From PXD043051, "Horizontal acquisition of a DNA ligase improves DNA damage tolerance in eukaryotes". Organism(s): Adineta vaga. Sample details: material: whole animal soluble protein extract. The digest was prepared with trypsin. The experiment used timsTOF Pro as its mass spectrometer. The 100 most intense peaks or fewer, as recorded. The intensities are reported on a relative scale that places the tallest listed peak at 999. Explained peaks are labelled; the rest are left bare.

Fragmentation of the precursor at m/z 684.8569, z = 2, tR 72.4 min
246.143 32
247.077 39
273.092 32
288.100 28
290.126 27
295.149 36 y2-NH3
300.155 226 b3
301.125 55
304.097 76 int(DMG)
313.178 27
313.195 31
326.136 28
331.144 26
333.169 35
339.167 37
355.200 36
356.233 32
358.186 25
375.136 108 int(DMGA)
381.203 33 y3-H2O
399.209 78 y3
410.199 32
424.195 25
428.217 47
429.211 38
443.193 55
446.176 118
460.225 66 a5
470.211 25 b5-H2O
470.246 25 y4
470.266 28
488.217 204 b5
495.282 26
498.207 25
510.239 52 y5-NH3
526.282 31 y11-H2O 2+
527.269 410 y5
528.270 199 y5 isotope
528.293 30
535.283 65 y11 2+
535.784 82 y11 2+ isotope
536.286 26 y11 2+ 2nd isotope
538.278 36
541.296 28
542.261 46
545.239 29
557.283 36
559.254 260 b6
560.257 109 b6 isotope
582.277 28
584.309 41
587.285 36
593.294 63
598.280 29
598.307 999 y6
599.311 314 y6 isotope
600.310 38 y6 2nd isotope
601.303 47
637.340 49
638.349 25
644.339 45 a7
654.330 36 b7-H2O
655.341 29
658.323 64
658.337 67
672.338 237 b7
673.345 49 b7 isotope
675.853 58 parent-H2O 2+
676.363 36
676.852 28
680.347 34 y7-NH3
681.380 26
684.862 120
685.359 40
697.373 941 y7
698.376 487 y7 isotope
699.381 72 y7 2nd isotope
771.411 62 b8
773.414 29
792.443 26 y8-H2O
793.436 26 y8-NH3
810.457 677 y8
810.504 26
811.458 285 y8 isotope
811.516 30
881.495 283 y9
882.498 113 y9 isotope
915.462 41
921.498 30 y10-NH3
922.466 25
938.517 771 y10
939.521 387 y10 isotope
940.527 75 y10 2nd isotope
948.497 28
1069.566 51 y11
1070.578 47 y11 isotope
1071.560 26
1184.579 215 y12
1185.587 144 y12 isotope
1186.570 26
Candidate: ALDMGALVAGASHR
Estimated probability: 0.99
Other possibilities: nothing close
PTMs: none | Formula: C57H97N19O18S | Monoisotopic mass: 1367.6980 Da | Mass error: +0.9 ppm | Share of listed intensity explained: 81% | Backbone bonds with an ion: 10 of 13 | Precursor neutral mass: 1367.699 Da | Cleavage: one end was not made by the enzyme